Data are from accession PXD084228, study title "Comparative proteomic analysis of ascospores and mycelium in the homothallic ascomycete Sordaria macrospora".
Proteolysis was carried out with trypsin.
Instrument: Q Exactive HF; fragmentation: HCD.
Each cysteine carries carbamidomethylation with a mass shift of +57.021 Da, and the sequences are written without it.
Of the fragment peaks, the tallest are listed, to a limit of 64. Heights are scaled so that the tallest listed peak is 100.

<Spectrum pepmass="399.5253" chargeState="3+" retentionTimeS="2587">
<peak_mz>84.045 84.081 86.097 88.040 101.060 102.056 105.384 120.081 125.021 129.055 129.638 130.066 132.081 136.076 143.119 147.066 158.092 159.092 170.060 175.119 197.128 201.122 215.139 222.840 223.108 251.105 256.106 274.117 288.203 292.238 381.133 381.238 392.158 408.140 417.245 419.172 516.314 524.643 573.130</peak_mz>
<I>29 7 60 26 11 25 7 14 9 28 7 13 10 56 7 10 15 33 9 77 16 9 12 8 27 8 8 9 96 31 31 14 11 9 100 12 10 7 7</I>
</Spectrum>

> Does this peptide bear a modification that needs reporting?
Modifications to report: none.

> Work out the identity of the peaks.
  175.119 y1 +R
  288.203 y2 +I
  417.245 y3 +E
  516.314 y4 +V
  274.117 b2 +WS
  158.092 y1-17
  256.106 b2-18
  419.172 b3-18
  223.108 SY-28 internal
  251.105 SY internal
  408.140 YED internal
  84.045 imm. E-18
  86.097 imm. L/I
  88.040 imm. D
  102.056 imm. E
  136.076 imm. Y
  159.092 imm. W

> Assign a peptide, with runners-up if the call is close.
WSYEDVEIR
ID confidence: 0.99

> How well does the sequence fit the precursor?
Calc. m/z 399.5243, error +2.6 ppm.